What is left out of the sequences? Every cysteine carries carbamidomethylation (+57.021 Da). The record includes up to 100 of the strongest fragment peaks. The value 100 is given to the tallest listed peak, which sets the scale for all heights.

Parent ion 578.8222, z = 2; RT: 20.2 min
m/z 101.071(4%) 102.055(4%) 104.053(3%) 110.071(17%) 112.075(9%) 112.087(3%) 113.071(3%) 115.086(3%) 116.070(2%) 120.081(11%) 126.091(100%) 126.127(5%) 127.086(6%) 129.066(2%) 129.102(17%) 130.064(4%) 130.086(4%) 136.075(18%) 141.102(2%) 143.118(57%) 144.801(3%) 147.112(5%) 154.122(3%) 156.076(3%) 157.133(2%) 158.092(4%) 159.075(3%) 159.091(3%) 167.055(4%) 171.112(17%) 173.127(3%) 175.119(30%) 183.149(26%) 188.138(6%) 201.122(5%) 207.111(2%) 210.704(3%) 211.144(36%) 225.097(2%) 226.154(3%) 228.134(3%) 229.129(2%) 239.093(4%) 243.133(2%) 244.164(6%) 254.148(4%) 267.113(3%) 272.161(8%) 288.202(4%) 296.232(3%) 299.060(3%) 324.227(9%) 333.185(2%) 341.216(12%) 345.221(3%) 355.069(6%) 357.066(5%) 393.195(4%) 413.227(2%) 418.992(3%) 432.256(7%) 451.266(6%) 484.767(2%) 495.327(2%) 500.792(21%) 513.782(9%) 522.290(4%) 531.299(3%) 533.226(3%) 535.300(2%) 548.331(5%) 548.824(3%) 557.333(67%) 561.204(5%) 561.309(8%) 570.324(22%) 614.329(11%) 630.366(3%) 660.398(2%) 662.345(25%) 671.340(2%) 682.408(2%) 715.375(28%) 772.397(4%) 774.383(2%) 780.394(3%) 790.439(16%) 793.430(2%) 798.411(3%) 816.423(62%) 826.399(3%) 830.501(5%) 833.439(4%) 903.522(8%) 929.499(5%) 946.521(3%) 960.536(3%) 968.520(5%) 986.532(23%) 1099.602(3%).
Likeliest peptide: GLK[+42.0106]TTYYLR
Confidence: high, 99%
Also possible: none close
Molecular formula: C54H85N13O15
Theoretical neutral mass: 1155.6288 Da
Bond coverage: 8 of 8
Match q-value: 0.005
Observed mass: 1155.630 Da
Cleavage: one end was not made by the enzyme
Stretches of unproven order: none
Ions assigned: 112.087 [imm R-NH3], 126.091 [imm K(ac)-NH3], 136.075 [imm Y], 143.118 [a2], 158.092 [y1-NH3], 171.112 [b2], 175.119 [y1], 272.161 [b5^2], 288.202 [y2], 341.216 [b3], 451.266 [y3], 484.767 [y7-H2O^2], 614.329 [y4], 715.375 [y5], 798.411 [y6-H2O], 816.423 [y6], 968.520 [y7-H2O], 986.532 [y7], 1099.602 [y8]

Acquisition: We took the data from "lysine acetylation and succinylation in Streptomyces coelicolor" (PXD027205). The sample was obtained from Streptomyces coelicolor. Recorded for this sample: strain: M145; material: mycelium cells; medium: TSB with 50 mM glucose; time: log phase, 2 days. Digestion was done with trypsin. How were the spectra acquired? On Q Exactive HF-X, using HCD.